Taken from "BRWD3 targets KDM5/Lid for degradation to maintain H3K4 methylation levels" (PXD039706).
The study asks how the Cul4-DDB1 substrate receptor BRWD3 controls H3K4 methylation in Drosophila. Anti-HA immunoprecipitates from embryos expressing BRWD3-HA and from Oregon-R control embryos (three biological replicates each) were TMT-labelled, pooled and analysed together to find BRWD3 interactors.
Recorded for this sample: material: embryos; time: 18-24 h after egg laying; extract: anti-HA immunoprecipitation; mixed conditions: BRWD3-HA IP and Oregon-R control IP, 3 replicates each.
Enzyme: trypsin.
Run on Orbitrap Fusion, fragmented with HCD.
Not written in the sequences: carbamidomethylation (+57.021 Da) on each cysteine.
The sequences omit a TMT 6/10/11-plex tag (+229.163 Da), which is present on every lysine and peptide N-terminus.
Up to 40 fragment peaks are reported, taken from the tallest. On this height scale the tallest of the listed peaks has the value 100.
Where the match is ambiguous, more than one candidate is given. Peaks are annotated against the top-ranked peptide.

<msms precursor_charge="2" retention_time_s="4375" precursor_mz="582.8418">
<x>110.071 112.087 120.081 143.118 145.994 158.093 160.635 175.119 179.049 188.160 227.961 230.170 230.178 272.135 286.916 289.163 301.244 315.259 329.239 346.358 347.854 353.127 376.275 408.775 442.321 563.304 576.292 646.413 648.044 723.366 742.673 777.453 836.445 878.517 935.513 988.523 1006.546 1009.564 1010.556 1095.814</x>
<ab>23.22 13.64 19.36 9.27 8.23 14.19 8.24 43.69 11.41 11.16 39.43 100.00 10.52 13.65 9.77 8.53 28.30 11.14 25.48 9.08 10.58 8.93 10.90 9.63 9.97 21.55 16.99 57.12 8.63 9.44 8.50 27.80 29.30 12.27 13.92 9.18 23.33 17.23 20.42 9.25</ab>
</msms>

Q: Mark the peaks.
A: 175.119 is y1 +R; 289.163 is y2 +N; 576.292 is y5 +GMV; 723.366 is y6 +F; 836.445 is y7 +L; 329.239 is b1 +V; 442.321 is b2 +L; 646.413 is b4 +FG; 777.453 is b5 +M; 158.093 is y1-NH3; 272.135 is y2-NH3; 301.244 is a1; 112.087 is imm. R-NH3; 120.081 is imm. F; 230.170 is whole tag

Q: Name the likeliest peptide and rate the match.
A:
* VLFGMVNR	confident, 99%